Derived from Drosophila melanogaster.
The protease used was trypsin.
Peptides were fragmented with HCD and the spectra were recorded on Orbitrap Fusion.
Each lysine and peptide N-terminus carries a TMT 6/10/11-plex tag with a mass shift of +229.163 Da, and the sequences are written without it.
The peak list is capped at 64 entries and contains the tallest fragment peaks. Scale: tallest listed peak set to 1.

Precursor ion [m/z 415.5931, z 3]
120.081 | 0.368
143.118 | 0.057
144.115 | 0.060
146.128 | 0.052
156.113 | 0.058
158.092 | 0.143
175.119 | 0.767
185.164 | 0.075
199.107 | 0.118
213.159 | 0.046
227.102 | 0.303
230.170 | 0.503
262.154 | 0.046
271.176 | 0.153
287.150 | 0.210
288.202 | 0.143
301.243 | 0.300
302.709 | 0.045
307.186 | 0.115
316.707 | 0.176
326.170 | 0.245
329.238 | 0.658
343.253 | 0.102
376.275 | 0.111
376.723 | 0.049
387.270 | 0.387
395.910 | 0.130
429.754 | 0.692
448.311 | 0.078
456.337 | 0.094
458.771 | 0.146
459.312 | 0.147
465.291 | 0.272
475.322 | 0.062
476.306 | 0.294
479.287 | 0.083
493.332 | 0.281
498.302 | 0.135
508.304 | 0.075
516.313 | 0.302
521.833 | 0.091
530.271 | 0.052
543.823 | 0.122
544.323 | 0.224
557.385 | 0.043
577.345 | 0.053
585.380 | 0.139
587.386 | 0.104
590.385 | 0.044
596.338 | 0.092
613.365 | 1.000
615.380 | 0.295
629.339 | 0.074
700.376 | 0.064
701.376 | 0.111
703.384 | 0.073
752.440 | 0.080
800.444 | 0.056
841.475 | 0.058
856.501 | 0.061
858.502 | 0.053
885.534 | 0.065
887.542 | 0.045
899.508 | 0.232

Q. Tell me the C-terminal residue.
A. Arginine, R.

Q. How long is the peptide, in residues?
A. The peptide is 8 residues long.

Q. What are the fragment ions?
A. y1 +R = 175.119, y2 +I = 288.202, y3 +V = 387.270, y4 +E = 516.313, y5 +P = 613.365, y5++ = 307.186, y7++ +FR = 458.771, b1 +V = 329.238, b2 +F = 476.306, b3++ +R = 316.707, b5 +PE = 858.502, b5++ = 429.754, b6++ +V = 479.287, y1-NH3 = 158.092, y2-NH3 = 271.176, y4-H2O = 498.302, y5-NH3 = 596.338, y6-NH3 = 752.440, y6-NH3++ = 376.723, y7-NH3 = 899.508, b3-NH3 = 615.380, b5-NH3 = 841.475, a1 = 301.243, a2 = 448.311, int(VI-CO) = 185.164, int(PE-CO) = 199.107, int(VI) = 213.159, int(PE) = 227.102, int(PEV) = 326.170, int(FRPE) = 530.271, F immonium = 120.081, cleaved tag = 230.170

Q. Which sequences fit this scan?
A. {"VFRPEVIR": "99%"}

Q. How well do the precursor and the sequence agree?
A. Expected m/z 415.5941; deviation -2.3 ppm.